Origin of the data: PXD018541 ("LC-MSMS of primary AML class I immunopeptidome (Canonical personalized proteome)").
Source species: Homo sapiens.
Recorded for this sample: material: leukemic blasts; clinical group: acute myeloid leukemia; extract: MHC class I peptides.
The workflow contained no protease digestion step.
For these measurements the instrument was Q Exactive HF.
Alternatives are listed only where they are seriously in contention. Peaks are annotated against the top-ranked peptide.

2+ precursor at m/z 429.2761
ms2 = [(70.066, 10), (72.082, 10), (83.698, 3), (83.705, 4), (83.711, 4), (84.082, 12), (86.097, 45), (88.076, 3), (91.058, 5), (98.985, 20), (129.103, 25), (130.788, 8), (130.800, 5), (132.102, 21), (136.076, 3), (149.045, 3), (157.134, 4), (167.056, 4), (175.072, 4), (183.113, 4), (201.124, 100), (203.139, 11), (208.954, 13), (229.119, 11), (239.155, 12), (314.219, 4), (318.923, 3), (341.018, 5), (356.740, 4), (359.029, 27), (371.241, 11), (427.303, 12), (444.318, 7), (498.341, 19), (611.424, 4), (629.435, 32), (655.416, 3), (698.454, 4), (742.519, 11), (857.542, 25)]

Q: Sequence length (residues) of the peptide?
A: 8 residues in total.

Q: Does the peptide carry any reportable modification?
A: No, none.

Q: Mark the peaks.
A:
132.102	y1
203.139	y2
444.318	y4
629.435	y6
742.519	y7
229.119	b2
655.416	b6
201.124	a2
857.542	precursor
314.219	int. GKK
427.303	int. LGKK
84.082	imm. K-NH3
86.097	imm. L/I

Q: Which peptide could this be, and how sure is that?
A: DLGKKIAL
Estimated probability: 0.99

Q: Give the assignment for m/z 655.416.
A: The peak at m/z 655.416 is the ion b6, which here means the first 6 residues (DLGKKI), charge 1+.

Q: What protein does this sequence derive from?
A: Protein transport protein Sec31A (SEC31A, O94979), residues 499 to 506.

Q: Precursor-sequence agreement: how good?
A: Computed m/z 429.2764, giving -0.6 ppm error.

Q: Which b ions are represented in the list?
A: b2 and b6.